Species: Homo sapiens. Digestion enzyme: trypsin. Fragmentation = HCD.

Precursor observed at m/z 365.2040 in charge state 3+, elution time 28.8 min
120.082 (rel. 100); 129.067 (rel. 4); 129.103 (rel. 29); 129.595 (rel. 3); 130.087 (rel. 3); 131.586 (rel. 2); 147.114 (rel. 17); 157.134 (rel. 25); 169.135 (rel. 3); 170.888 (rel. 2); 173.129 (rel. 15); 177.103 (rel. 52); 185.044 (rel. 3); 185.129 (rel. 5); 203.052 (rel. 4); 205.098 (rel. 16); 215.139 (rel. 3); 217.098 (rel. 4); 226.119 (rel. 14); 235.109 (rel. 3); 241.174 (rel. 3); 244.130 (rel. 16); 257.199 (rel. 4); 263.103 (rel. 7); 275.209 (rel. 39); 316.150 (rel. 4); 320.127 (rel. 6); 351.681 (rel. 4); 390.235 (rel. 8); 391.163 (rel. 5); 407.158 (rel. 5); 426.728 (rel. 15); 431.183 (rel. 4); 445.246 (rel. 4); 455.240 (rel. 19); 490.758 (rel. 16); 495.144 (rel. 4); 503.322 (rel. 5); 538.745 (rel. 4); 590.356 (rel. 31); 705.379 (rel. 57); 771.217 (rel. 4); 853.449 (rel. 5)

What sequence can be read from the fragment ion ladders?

The precursor has m/z 365.2040 and charge 3+, which gives a neutral mass of 1092.590 Da.

y ions read from the C-terminal end; the starting point is water plus a proton (19.018):
y1 147.114: +128.096 = K
y2 275.209: +128.095 = K
y3 390.235: +115.026 = D
y4 503.322: +113.087 = L/I
y5 590.356: +87.034 = S
y6 705.379: +115.023 = D
Mass difference, last y ion to MH+: 388.22 = a stretch of undetermined residues

These singly charged ions give only part of the sequence: [388.22]DSLDKK. Any L could be I.

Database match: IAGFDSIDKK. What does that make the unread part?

IAGF weighs 388.211, for the gap of 388.22.
Peptide mass: 1092.582 Da (calculated).

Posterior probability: 99%
Annotated peaks: 147.114 is y1, 275.209 is y2, 390.235 is y3, 503.322 is y4, 590.356 is y5, 705.379 is y6, 426.728 is y7^2+, 455.240 is y8^2+, 490.758 is y9^2+, 185.129 is b2, 129.103 is y1-H2O, 130.087 is y1-NH3, 257.199 is y2-H2O, 129.595 is y2-NH3^2+, 157.134 is a2, 129.067 is internal-AG, 177.103 is internal-GF-CO, 205.098 is internal-GF, 235.109 is internal-FD-CO, 244.130 is internal-DK, 263.103 is internal-FD, 316.150 is internal-DSI, 320.127 is internal-GFD, 391.163 is internal-AGFD, 407.158 is internal-GFDS, 120.082 is immonium F